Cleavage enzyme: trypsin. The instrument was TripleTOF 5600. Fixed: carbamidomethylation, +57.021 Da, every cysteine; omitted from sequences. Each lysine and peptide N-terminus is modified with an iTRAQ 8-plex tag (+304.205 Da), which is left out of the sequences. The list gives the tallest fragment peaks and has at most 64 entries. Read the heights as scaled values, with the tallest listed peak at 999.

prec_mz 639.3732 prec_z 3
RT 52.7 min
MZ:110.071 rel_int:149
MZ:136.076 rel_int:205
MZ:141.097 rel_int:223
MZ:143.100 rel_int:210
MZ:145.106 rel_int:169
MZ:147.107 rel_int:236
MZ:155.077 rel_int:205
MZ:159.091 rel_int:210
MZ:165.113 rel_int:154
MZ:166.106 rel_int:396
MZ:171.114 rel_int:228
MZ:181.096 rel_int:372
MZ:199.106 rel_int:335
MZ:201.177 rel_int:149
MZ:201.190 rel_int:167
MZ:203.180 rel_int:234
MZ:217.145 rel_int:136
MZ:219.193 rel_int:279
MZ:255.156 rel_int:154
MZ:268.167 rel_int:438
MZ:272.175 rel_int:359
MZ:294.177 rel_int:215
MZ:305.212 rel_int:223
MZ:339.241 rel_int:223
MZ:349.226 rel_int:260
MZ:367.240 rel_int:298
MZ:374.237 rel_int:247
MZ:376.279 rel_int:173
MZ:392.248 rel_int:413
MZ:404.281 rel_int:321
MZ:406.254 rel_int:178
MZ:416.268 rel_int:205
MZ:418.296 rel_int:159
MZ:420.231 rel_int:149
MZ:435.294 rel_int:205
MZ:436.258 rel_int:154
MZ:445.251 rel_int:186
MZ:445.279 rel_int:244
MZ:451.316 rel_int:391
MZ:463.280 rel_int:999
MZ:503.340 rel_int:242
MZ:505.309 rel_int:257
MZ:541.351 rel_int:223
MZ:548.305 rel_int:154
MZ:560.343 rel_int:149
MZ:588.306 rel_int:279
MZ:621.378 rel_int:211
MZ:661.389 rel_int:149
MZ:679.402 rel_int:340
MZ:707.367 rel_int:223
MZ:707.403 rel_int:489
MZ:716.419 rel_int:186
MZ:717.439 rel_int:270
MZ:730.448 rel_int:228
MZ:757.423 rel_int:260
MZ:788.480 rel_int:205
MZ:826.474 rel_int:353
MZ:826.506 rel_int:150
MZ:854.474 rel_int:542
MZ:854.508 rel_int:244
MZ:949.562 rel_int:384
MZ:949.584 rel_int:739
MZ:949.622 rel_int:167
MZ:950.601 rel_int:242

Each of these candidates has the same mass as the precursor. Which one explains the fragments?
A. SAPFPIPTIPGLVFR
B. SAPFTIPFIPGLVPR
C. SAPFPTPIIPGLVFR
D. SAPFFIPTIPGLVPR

D. b and y ions matched: 4 for A, 6 for B, 4 for C and 8 for D.

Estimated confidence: 0.90
Fragment matches: y2 +PR (272.175), y5 +GLV (541.351), y9 (949.584), b1 +S (392.248), b2 +A (463.280), b3 +P (560.343), b4 +F (707.403), b5 +F (854.474), y6-NH3 (621.378), b2-H2O (445.279), b6-H2O (949.562), a2 (435.294), internal-IPG (268.167), whole tag (305.212)